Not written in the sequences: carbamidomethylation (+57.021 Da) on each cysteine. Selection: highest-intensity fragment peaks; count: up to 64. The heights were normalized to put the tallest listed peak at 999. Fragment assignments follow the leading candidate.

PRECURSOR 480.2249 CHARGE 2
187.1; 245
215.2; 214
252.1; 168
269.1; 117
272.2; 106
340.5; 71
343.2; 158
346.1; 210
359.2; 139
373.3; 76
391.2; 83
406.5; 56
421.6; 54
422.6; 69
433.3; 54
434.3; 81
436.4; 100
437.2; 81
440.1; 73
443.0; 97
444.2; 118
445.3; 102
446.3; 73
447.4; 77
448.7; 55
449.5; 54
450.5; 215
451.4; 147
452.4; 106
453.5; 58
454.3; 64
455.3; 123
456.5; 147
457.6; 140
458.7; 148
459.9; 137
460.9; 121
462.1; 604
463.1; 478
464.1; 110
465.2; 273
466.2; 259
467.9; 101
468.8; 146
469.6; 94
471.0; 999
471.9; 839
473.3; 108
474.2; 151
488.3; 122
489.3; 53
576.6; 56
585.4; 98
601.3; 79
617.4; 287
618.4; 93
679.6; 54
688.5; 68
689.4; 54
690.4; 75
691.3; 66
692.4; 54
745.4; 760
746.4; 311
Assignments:
359.2: y3
488.3: y4
617.4: y5
688.5: y6
745.4: y7
373.3: y7++
215.2: b2
272.2: b3
343.2: b4
601.3: b6
454.3: b5-H2O
187.1: a2
471.0: parent-H2O++
489.3: y4 M+1
618.4: y5 M+1
746.4: y7 M+1
Sequences that fit: {"DVGAEEPSR": "near certain"}
Calculated mass: 958.4356 Da
Backbone bonds with an ion: 5 of 8
Protein: ATPase family AAA domain-containing protein 5 (ATAD5, Q96QE3)
Protein positions: 1287-1295
Organism: Homo sapiens
Stretches of unproven order: D1-V2, P7-R9

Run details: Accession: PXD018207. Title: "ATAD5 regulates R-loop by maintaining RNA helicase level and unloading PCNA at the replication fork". Sample: Homo sapiens. HEK293T nuclear extracts, Strep-Tactin pull-down of Strep-tagII-ATAD5, desthiobiotin elution, SDS-PAGE, in-gel trypsin digestion; EASY-nLC 1200 with PepMap C18 column, Orbitrap Fusion Lumos MS/MS. Recorded for this sample: strain: HEK293T; material: nuclear extract; treatment: bait Strep-tagII-ATAD5; extract: Strep-Tactin pull-down. The peptides come from proteins digested with trypsin. Instrument: Orbitrap Fusion Lumos; fragmentation: CID. MS2 resolution: low (0.5 m/z tolerance).